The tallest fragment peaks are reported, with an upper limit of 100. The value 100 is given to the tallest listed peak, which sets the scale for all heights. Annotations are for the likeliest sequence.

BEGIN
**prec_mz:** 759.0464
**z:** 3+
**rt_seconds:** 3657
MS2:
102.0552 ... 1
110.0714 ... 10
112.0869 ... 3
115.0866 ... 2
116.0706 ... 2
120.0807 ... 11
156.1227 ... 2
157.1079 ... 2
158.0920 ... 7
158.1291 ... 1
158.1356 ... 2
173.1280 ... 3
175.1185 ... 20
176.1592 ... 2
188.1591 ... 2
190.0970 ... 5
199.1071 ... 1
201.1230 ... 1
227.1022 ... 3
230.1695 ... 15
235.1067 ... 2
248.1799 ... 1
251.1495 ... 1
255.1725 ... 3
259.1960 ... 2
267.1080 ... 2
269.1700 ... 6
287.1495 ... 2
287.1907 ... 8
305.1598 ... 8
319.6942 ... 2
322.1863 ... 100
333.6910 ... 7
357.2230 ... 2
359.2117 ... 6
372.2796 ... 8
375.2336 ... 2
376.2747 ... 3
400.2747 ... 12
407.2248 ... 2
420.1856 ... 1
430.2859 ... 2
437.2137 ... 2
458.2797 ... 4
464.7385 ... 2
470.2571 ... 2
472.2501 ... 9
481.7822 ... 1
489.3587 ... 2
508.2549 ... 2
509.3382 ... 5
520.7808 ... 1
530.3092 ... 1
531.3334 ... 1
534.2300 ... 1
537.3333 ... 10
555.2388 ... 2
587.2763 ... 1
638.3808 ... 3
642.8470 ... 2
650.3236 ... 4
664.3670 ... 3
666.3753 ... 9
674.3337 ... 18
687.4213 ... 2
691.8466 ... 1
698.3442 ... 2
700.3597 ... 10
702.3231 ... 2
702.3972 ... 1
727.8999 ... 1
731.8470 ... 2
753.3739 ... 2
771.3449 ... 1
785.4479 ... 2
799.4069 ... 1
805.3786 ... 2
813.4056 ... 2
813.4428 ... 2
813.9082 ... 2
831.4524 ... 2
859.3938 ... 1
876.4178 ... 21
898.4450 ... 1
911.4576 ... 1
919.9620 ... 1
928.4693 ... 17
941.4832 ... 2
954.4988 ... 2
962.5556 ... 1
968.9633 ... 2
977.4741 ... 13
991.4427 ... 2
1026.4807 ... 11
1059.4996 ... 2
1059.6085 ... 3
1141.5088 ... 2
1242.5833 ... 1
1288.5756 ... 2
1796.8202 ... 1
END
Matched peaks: 175.1185 y1 +R | 322.1863 y2 +F | 437.2137 y3 +D | 650.3236 y5 +VN | 876.4178 y7 +PE | 991.4427 y8 +D | 674.3337 y11²⁺ +SLR | 731.8470 y12²⁺ +D | 805.3786 y13²⁺ +F | 287.1907 b1 +[TMT6plex]-G | 400.2747 b2 +L | 537.3333 b3 +H | 269.1700 b3²⁺ | 666.3753 b4 +E | 333.6910 b4²⁺ | 813.4428 b5 +F | 407.2248 b5²⁺ | 928.4693 b6 +D | 464.7385 b6²⁺ | 508.2549 b7²⁺ +S | 642.8470 b9²⁺ +LR | 700.3597 b10²⁺ +D | 813.4056 b12²⁺ +PE | 919.9620 b14²⁺ +VN | 977.4741 b15²⁺ +D | 157.1079 y1-H2O | 158.0920 y1-NH3 | 305.1598 y2-NH3 | 420.1856 y3-NH3 | 534.2300 y4-NH3 | 859.3938 y7-NH3 | 691.8466 b10-NH3²⁺ | 911.4576 b14-NH3²⁺ | 968.9633 b15-NH3²⁺ | 259.1960 a1 | 372.2796 a2 | 509.3382 a3 | 638.3808 a4 | 785.4479 a5 | 753.3739 prec-NH3³⁺ | 173.1280 internal SL-CO | 199.1071 internal PE-CO | 201.1230 internal SL | 227.1022 internal PE | 251.1495 internal LH | 267.1080 internal HE | 357.2230 internal SLR | 472.2501 internal DSLR | 555.2388 internal PEVND | 102.0552 E immonium | 110.0714 H immonium | 112.0869 R-NH3 immonium | 120.0807 F immonium | 230.1695 whole tag | 813.9082 b12²⁺+i
Matches:
#1 [TMT6plex]-GLHEFDSLRDPEVNDFR, firm, 99%
PTMs: a TMT 6/10/11-plex tag on the N-terminus | Molecular formula: C97[13C]4H152N27[15N]O32 | Precursor mass error: -2.6 ppm | Intensity explained: 80% | Backbone bonds with an ion: 13 of 16 | Residues the ladder does not order: L8-R9, P11-E12, V13-N14

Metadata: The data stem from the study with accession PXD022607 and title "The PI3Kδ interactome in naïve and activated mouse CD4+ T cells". Sample source (organism): Mus musculus. The sample: material: CD4+ T cell blasts; extract: streptavidin affinity purification; mixed: p110δ-AviTag vs control pull-down, unstimulated vs TCR-stimulated. enzyme=trypsin. Note that the data were acquired on Q Exactive Plus with HCD fragmentation.